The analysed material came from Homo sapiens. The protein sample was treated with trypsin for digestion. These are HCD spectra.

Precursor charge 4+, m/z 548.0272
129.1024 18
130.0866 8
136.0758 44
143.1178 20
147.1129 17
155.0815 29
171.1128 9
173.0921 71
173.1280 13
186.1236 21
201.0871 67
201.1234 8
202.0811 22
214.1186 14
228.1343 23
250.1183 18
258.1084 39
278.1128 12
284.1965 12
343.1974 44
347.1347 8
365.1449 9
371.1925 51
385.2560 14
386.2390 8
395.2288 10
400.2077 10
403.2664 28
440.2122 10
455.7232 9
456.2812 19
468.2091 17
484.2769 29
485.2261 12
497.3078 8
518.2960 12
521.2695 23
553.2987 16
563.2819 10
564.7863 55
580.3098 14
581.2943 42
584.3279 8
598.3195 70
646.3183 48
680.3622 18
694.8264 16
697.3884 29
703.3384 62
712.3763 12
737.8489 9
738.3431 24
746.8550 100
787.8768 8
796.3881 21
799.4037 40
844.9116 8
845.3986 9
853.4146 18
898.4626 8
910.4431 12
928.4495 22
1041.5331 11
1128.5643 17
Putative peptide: AEGLINVSNYSLESGHDQKK
Match confidence: 99%
Molecular formula: C93H149N27O34
Theoretical neutral mass: 2188.0760 Da
Error: +1.7 ppm
Share of listed intensity explained: 91%
Organism: Homo sapiens
Marked peaks: 746.8550 (y13 2+), 173.0921 (a2), 598.3195 (b6), 201.0871 (b2), 703.3384 (y12 2+), 564.7863 (y10 2+), 371.1925 (b4), 646.3183 (y11 2+), 136.0758 (immonium Y), 343.1974 (a4), 581.2943 (b6-NH3), 799.4037 (y7), 258.1084 (b3), 697.3884 (b7), 484.2769 (b5), 403.2664 (y3), 738.3431 (y13-NH3 2+), 521.2695 (y9 2+), 228.1343 (internal IN), 928.4495 (y8), 202.0811 (internal SN), 796.3881 (y14 2+), 186.1236 (internal NV-CO), 143.1178 (internal GL-CO), 456.2812 (a5), 680.3622 (b7-NH3), 129.1024 (y1-H2O), 250.1183 (internal NY-CO), 853.4146 (y15 2+), 1128.5643 (y10), 147.1129 (y1), 694.8264 (y12-NH3 2+), 214.1186 (internal NV), 385.2560 (y3-H2O), 580.3098 (b6-H2O), 173.1280 (internal SL-CO), 910.4431 (y8-H2O), 712.3763 (y6), 518.2960 (y4), 278.1128 (internal NY), 284.1965 (internal GLI), 1041.5331 (y9), 400.2077 (y7 2+), 171.1128 (internal GL), 365.1449 (internal SNY), 455.7232 (y8-H2O 2+), 737.8489 (y13-H2O 2+), 201.1234 (internal SL), 386.2390 (y3-NH3), 898.4626 (b9), 347.1347 (internal SNY-H2O), 787.8768 (y14-NH3 2+), 130.0866 (y1-NH3)